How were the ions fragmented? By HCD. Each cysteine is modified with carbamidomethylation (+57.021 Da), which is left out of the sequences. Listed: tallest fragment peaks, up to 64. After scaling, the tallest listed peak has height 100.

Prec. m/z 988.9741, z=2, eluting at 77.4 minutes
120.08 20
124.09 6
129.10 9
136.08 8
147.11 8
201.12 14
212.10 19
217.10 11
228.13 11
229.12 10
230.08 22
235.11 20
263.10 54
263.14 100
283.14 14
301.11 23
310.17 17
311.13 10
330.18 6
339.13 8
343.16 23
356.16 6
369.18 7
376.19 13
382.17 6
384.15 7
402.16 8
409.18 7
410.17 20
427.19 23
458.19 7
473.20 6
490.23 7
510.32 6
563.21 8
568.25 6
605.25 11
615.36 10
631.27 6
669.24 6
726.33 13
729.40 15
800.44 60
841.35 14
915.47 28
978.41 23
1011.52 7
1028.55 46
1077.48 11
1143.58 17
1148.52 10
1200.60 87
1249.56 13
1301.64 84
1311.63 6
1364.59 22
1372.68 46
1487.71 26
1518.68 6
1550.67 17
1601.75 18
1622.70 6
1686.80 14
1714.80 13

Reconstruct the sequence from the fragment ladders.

The precursor's neutral mass is 1975.934 Da, given m/z 988.9741 and charge 2+.

y series, read from the C-terminus, starting from water plus a proton (19.018):
y2 263.14: +244.12 = a gap consistent with F + P, or L/I + M
y(n) 615.36: +352.22 = an unread stretch
y(n) 729.40: +114.04 = N
y(n) 800.44: +71.04 = A
y(n) 915.47: +115.03 = D
y(n) 1028.55: +113.08 = L/I
y(n) 1143.58: +115.03 = D
y(n) 1200.60: +57.02 = G
y(n) 1301.64: +101.04 = T
y(n) 1372.68: +71.04 = A
y(n) 1487.71: +115.03 = D
y(n) 1601.75: +114.04 = N
Mass difference, last y ion to MH+: 375.19 = an unread stretch

The b-ion series, read from the N-terminus, with a start of 1.007 (one proton):
b2 263.10: +262.09 = a gap consistent with D + F, or M + M
b3 376.19: +113.09 = L/I
b4 490.23: +114.04 = N
b5 605.25: +115.02 = D
b(n) 1518.68: +913.43 = an unread stretch
b(n) 1714.80: +196.12 = a gap consistent with P + V
The last b ion falls 244.13 short of MH+ minus water, which corresponds to a gap consistent with F + P, or L/I + M

Between the cleavages of b 1518.68 and y 615.36, by the precursor mass: 156.09 = R

These steps get as far as {262.09}LNDATGDLDANR{196.12}{244.12}, leaving the gaps open. I and L are not distinguished.

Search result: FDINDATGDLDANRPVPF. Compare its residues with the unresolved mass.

262.09: FD, 262.095 by calculation
196.12: PV, 196.121 by calculation
244.12: PF, 244.121 by calculation
Peptide mass: 1975.928 Da (calculated).

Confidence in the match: secure, 99%
Peak labels: immonium F (120.08), internal DI-CO (201.12), internal IN (228.13), internal DI (229.12), internal ND (230.08), a2 (235.11), b2 (263.10), y2 (263.14), internal NDA (301.11), internal DIN (343.16), b3 (376.19), internal NDAT (402.16), internal DIND (458.19), b4-NH3 (473.20), b4 (490.23), b5 (605.25), y5 (615.36), y6 (729.40), y7 (800.44), y8 (915.47), y9-NH3 (1011.52), y9 (1028.55), y10 (1143.58), y11 (1200.60), y12 (1301.64), y13 (1372.68), y14 (1487.71), b14 (1518.68), y15 (1601.75), a16 (1686.80), b16 (1714.80)